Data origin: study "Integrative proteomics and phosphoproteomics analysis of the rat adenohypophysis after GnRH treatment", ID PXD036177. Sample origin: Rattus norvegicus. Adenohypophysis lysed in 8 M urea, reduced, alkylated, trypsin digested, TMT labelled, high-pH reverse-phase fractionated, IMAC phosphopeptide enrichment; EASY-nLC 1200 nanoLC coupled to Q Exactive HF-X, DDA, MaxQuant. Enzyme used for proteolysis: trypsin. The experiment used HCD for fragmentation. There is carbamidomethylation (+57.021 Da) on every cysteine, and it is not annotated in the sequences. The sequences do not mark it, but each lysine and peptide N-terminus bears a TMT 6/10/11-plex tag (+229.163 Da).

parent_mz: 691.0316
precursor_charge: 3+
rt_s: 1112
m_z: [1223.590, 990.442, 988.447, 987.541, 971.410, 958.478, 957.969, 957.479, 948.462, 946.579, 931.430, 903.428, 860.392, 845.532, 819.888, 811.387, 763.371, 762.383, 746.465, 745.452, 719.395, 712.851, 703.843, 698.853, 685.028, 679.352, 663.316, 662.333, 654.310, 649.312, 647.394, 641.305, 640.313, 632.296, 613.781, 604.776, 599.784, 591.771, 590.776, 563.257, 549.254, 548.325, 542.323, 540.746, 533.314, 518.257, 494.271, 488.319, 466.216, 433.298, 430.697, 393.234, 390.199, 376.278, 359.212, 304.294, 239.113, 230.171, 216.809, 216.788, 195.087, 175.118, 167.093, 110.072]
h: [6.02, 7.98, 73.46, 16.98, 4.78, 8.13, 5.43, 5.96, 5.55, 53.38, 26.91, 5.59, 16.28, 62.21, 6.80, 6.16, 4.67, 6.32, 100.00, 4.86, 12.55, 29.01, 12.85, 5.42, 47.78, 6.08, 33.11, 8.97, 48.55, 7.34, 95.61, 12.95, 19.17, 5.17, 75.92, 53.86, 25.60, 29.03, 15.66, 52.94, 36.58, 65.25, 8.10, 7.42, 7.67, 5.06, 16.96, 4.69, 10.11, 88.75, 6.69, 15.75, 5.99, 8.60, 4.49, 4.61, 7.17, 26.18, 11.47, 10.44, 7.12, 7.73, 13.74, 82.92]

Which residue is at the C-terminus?
Residue: lysine (K).

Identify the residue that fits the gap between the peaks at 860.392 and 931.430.
Gap: 71.038 | Match: alanine (A) | Residue mass: 71.037

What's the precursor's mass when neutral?
M = (m/z − 1.00728) × 3 = 2070.073 Da.

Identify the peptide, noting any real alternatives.
CQGGNNAGHTVVVDGK
Confidence in the match: very high

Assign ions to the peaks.
376.278 y1; 433.298 y2; 548.325 y3; 647.394 y4; 746.465 y5; 845.532 y6; 946.579 y7; 542.323 y8(2+); 390.199 b1; 518.257 b2; 632.296 b4; 860.392 b6; 931.430 b7; 988.447 b8; 563.257 b9(2+); 613.781 b10(2+); 663.316 b11(2+); 712.851 b12(2+); 762.383 b13(2+); 819.888 b14(2+); 533.314 y8-H2O(2+); 971.410 b8-NH3; 604.776 b10-H2O(2+); 654.310 b11-H2O(2+); 703.843 b12-H2O(2+); 811.387 b14-NH3(2+); 903.428 a7; 685.028 prec-H2O(3+); 167.093 int(GH-CO); 195.087 int(GH); 239.113 int(HT); 110.072 imm. H; 230.171 cleaved tag

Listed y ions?
y1, y2, y3, y4, y5, y6, y7 and y8.

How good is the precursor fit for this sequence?
theoretical_mz=691.0300; error=+2.3 ppm.

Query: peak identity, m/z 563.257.
m/z: 563.257 | Ion: b9(2+) | Description: the first 9 residues (CQGGNNAGH), charge 2+

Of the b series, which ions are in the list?
b1, b2, b4, b6, b7, b8, b9, b10, b11, b12, b13 and b14.